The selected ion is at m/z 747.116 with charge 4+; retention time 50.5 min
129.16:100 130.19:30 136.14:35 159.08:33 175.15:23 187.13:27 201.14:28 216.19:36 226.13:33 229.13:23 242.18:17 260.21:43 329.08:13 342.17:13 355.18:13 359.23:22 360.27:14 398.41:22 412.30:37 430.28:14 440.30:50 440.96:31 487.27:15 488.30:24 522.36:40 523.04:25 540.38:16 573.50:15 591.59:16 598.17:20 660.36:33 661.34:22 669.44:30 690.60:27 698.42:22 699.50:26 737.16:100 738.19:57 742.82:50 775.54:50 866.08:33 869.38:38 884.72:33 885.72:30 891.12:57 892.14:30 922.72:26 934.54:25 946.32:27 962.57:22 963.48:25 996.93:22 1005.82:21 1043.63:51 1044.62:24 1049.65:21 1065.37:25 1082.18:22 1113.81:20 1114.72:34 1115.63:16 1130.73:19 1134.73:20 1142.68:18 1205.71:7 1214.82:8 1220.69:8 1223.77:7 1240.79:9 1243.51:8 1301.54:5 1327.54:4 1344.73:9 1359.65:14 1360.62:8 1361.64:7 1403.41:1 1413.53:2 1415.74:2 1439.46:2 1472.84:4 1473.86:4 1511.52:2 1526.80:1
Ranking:
1. VSKPKWPPEDDVC[Dioxidation]KTEAPEDVDLDLK, probability 0.85
Chemical formula: C130H205N31O47S; Share of listed intensity explained: 42%; From protein: LIM domain and actin-binding protein 1 (Lima1, Q9ERG0); Location: 549-574; Organism: Mus musculus; Measured neutral mass: 2984.435 Da; Order not fixed by the main ion series: V1-S2, P8-E9, D10-C13, E19-D20, V21-D22, L23-D24, L25-K26
Fragment assignments:
| m/z | ion |
|---|---|
| 129.16 | y1-H2O |
| 159.08 | imm W |
| 187.13 | b2 |
| 242.18 | y2-H2O |
| 260.21 | y2 |
| 412.30 | b4 |
| 488.30 | y4 |
| 522.36 | y9²⁺ or b5-H2O |
| 540.38 | b5 |
| 698.42 | a6 |
| 737.16 | y13²⁺ |
| 742.82 | precursor-H2O⁴⁺ |
| 891.12 | y23³⁺ |
| 946.32 | y8 |
| 1043.63 | y9 |
| 1044.62 | y9 isotope |
| 1049.65 | b9 |
| 1082.18 | y19²⁺ |
| 1114.72 | y10 |
| 1115.63 | y10 isotope |
| 1130.73 | y20²⁺ |
| 1142.68 | b20²⁺ |
| 1214.82 | y21-H2O²⁺ |
| 1223.77 | y21²⁺ |
| 1240.79 | b22-H2O²⁺ |
| 1243.51 | y11 |
| 1344.73 | y12 |
| 1472.84 | y13 |
| 1473.86 | y13 isotope |

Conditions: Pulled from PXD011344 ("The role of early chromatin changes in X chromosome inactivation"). The sample originates from Mus musculus. Proteins were subjected to digestion with trypsin. Acquired on Orbitrap Fusion with HCD. Fragment masses are of low resolution, good to about 0.5 m/z.